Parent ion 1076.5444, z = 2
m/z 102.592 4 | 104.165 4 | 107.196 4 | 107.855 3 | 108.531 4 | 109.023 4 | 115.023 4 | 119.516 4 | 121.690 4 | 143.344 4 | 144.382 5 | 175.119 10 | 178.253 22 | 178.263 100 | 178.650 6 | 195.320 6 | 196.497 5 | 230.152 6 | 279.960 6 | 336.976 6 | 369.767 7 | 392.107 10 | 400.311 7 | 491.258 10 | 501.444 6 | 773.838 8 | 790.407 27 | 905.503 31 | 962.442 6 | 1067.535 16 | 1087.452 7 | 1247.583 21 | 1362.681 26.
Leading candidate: (tmtpro)-LRSEDGVEGDLGETQSR
Estimated probability: 0.90
Modified residues: a TMTpro tag on the N-terminus; Formula: C81[13C]7H147N25[15N]2O35; Mass error: +0.7 ppm; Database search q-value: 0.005; From protein: AHNAK nucleoprotein (Ahnak, E9Q616); Neutral mass: 2151.074 Da; Residues whose order the peaks leave open: L1-D5, G6-E8, G9-D10, L11-E13, T14-S16
Matched peaks:
* 175.119 = y1
* 491.258 = y4
* 790.407 = y7
* 962.442 = y9
* 1247.583 = y12
* 905.503 = b5
* 1362.681 = b10
* 1067.535 = precursor-H2O(2+)

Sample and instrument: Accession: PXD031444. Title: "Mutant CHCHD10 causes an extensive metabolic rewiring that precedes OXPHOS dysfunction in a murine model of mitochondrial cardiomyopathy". The analysed material came from Mus musculus. Experimental condition: material: heart. Enzyme: trypsin. Instrument and fragmentation method: Orbitrap Fusion Lumos, HCD.